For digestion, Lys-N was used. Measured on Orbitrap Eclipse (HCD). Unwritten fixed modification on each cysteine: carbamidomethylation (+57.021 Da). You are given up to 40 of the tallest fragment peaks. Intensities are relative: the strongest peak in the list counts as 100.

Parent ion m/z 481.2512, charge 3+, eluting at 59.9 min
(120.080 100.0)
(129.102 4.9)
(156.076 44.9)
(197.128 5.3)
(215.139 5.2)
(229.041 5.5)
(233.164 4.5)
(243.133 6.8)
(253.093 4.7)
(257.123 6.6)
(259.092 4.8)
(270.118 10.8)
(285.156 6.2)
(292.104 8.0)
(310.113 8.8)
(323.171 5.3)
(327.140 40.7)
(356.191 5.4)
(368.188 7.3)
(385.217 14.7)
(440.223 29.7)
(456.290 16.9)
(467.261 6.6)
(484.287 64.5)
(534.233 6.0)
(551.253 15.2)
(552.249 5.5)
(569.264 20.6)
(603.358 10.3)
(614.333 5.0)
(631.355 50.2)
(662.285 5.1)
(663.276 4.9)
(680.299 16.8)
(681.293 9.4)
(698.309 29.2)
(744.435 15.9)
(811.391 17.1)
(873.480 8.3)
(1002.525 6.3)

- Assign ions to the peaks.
  m/z 156.076: y1 +H
m/z 270.118: y2 +N
m/z 327.140: y3 +G
m/z 440.223: y4 +L
m/z 569.264: y5 +E
m/z 698.309: y6 +E
m/z 811.391: y7 +L
m/z 385.217: b4
m/z 484.287: b5 +V
m/z 631.355: b6 +F
m/z 744.435: b7 +L
m/z 873.480: b8 +E
m/z 1002.525: b9 +E
m/z 253.093: y2-NH3
m/z 310.113: y3-NH3
m/z 551.253: y5-H2O
m/z 680.299: y6-H2O
m/z 120.080: b3-H2O++
m/z 368.188: b4-NH3
m/z 467.261: b5-NH3
m/z 614.333: b6-NH3
m/z 456.290: a5
m/z 603.358: a6
m/z 215.139: internal-LE-CO
m/z 243.133: internal-LE
m/z 257.123: internal-AGQ
m/z 259.092: internal-EE
m/z 285.156: internal-GQV
m/z 356.191: internal-AGQV

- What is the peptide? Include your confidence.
  KAGQVFLEELGNH, 99%

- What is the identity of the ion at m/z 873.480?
  The ion observed at m/z 873.480 is b8. It represents the first 8 residues (KAGQVFLE), charge 1+.

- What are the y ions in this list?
  y1, y2, y3, y4, y5, y6 and y7.

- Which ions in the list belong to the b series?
  b4, b5, b6, b7, b8 and b9.